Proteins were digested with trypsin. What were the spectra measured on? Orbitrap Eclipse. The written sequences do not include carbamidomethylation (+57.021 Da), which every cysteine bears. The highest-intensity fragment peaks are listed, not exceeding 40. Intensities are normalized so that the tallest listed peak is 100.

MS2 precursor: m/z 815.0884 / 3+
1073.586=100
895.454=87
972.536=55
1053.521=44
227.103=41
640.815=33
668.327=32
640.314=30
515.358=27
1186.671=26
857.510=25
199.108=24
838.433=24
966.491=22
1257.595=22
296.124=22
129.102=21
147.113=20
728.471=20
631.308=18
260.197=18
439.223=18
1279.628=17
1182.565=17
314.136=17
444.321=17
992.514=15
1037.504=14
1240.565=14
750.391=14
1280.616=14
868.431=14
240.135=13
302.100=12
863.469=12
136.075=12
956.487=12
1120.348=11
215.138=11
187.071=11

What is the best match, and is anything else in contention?
1) QKLQQCVADGELTDENVAALLK, 99%

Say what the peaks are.
1073.59 y10; 972.54 y9; 1053.52 b9-18; 515.36 y5; 1186.67 y11; 857.51 y8; 1257.60 b11; 129.10 y1-18; 147.11 y1; 728.47 y7; 260.20 y2; 444.32 y4; 1037.50 y19(2+); 1240.57 b11-17; 868.43 b7-17; 240.14 b2-17; 302.10 int(DGE); 956.49 b8; 215.14 int(LT); 187.07 int(AD)

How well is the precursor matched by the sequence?
Calc. m/z 815.0881, error +0.4 ppm.

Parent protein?
Protein TIC110, chloroplastic (TIC110, O24303, Pisum sativum), residues 502 to 523 (other genes whose proteins hold it: 1).